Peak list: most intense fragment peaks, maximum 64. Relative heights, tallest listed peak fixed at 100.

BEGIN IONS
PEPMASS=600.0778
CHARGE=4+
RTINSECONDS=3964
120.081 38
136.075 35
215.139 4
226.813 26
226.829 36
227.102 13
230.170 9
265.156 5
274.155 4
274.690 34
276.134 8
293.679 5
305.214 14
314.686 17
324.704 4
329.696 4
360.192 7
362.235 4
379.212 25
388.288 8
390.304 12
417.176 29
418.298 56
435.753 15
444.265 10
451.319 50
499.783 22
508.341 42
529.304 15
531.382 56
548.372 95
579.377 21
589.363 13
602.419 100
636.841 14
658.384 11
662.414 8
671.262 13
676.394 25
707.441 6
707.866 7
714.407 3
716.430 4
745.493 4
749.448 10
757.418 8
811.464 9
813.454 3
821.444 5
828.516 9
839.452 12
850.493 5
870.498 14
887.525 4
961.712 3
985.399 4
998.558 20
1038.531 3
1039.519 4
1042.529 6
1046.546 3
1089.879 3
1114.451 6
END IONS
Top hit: [TMTpro]-IIAPEGSDNAFQTSNPK[TMTpro]
Chance of being right: 99%
Competing matches: nothing close
Calculated monoisotopic mass: 2396.2833 Da | Mass error: -0.5 ppm | Backbone bonds with an ion: 9 of 16
Assigned peaks:
120.081: imm F
227.102: int PE
274.690: y(2)++
276.134: int FQ
305.214: cleaved tag
390.304: a(1)
418.298: b(1)
451.319: y(1)
531.382: b(2)
548.372: y(2)
602.419: b(3)
662.414: y(3)
749.448: y(4)
828.516: b(5)
850.493: y(5)
Likely also present: [TMTpro]-SHVELQPGFDFQQAGK[TMTpro], charge 4, m/z 599.83; its peaks: y(2) 508.341, b(2) 529.304, y(3) 579.377, y(4) 707.441, b(4) 757.418, b(5) 870.498, b(6) 998.558

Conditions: Enzymatic digestion was performed using trypsin. Acquired on Orbitrap Fusion Lumos.